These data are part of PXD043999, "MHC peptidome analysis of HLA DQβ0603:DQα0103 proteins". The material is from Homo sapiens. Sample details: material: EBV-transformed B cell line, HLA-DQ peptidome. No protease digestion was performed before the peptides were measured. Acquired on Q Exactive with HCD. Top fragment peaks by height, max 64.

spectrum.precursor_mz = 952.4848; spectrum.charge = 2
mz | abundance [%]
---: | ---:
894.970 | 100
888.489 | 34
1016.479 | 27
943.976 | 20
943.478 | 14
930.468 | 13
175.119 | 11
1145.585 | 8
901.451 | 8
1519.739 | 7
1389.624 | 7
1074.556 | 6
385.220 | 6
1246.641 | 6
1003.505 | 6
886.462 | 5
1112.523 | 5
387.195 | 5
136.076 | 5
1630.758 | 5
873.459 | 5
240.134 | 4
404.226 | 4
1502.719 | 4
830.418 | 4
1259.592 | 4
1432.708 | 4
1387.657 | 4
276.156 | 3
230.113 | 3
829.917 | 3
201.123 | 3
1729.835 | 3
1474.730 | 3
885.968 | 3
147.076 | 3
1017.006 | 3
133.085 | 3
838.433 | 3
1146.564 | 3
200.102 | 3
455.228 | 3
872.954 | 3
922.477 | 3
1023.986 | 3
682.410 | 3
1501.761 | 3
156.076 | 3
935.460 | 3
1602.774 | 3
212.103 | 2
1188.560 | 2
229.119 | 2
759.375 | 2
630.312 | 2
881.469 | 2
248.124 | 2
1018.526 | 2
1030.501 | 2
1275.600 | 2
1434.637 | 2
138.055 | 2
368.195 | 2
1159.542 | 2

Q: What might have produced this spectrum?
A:
* DLRSWTAADTAAQITQR	99%

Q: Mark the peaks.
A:
- y1, 175.119
- int(AQ), 200.102
- a2, 201.123
- int(TQ-H2O), 212.103
- b2, 229.119
- int(TQ), 230.113
- b3-NH3, 368.195
- b3, 385.220
- y3-NH3, 387.195
- y3, 404.226
- b4-NH3, 455.228
- b12++, 630.312
- b6, 759.375
- y15-NH3++, 829.917
- b7, 830.418
- y15++, 838.433
- a8, 873.459
- y16-H2O++, 885.968
- y16-NH3++, 886.462
- y8, 888.489
- y16++, 894.970
- b8, 901.451
- precursor-H2O++, 943.478
- precursor-NH3++, 943.976
- y9, 1003.505
- b9, 1016.479
- y10, 1074.556
- y11, 1145.585
- b11, 1188.560
- y12, 1246.641
- b12, 1259.592
- b13, 1387.657
- y13, 1432.708
- y14-H2O, 1501.761
- y14-NH3, 1502.719
- y14, 1519.739
- b16, 1729.835

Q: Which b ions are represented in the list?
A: b2, b3, b6, b7, b8, b9, b11, b12, b13 and b16.